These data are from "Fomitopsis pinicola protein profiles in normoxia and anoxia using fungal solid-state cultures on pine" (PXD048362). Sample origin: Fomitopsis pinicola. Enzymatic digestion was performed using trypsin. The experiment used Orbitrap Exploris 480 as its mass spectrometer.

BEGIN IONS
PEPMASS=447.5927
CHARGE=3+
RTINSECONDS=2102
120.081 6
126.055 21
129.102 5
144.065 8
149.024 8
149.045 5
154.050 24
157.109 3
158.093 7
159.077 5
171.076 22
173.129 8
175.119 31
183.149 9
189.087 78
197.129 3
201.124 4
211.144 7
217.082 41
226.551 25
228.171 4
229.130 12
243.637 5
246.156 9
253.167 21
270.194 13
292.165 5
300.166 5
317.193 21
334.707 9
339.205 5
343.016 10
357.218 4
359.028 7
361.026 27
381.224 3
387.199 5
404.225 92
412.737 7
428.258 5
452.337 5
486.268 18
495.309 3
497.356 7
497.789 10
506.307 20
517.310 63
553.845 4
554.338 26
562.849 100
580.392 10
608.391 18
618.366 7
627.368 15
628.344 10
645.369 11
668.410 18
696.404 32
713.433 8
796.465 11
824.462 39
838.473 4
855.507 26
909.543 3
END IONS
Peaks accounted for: 175.119: y1 +R | 246.156: y2 +A | 317.193: y3 +A | 404.225: y4 +S | 517.310: y5 +I | 645.369: y6 +Q | 855.507: y8 +PL | 428.258: y8++ | 506.307: y9++ +R | 562.849: y10++ +L | 627.368: y11++ +E | 217.082: b2 +SE | 486.268: b4 +LR | 243.637: b4++ | 292.165: b5++ +P | 696.404: b6 +L | 824.462: b7 +Q | 412.737: b7++ | 157.109: y1-H2O | 158.093: y1-NH3 | 229.130: y2-NH3 | 300.166: y3-NH3 | 387.199: y4-NH3 | 628.344: y6-NH3 | 838.473: y8-NH3 | 497.789: y9-NH3++ | 553.845: y10-H2O++ | 554.338: y10-NH3++ | 618.366: y11-H2O++ | 189.087: a2 | 668.410: a6 | 796.465: a7 | 159.077: int(SA) | 173.129: int(IS-CO) | 183.149: int(PL-CO) | 201.124: int(IS) | 211.144: int(PL) | 270.194: int(LR) | 339.205: int(PLQ)
Candidate: SELRPLQISAAR [very strong, 99%]
Elemental formula: C57H101N19O18
Theoretical neutral mass: 1339.7572 Da
Precursor error: -0.7 ppm
Cleavages seen: 11 of 11
Precursor neutral mass: 1339.756 Da
Order taken from the database: none